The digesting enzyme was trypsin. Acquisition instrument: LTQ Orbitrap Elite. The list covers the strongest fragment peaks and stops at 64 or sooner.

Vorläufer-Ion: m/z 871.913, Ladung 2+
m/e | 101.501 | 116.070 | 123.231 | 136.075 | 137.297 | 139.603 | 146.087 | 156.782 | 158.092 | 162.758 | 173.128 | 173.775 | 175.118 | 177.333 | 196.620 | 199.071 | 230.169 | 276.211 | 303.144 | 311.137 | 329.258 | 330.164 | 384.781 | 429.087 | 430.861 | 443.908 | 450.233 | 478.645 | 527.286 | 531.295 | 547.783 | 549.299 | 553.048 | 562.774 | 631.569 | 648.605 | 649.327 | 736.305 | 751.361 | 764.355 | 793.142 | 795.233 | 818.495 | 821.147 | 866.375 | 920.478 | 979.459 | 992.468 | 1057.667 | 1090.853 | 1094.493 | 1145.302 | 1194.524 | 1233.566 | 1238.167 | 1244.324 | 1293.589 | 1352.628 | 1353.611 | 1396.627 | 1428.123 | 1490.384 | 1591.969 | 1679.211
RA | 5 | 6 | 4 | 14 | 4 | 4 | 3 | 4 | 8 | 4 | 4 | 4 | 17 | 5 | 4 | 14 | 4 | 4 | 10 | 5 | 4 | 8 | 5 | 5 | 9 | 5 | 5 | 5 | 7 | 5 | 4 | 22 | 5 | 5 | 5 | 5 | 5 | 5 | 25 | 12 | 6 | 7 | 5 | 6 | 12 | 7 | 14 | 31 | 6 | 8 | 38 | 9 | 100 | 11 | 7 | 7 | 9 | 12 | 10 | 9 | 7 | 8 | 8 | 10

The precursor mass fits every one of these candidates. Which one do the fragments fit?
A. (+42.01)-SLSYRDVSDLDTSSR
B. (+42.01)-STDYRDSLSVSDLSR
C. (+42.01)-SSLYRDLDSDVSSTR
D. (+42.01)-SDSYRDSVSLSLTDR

Result: C, (+42.01)-SSLYRDLDSDVSSTR. Matched fragment ions of the b and y series: 8 for A, 1 for B, 13 for C and 2 for D.

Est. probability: 0.99
Fragment ions:
136.075,Y immonium
158.092,y1-NH3
175.118,y1
199.071,b2-H2O
330.164,b3
450.233,y4
531.295,y5-H2O
549.299,y5
649.327,b5
751.361,y7
764.355,b6
866.375,y8
979.459,y9
992.468,b8
1094.493,y10
1194.524,b10
1233.566,y11-NH3
1293.589,b11
1396.627,y12-NH3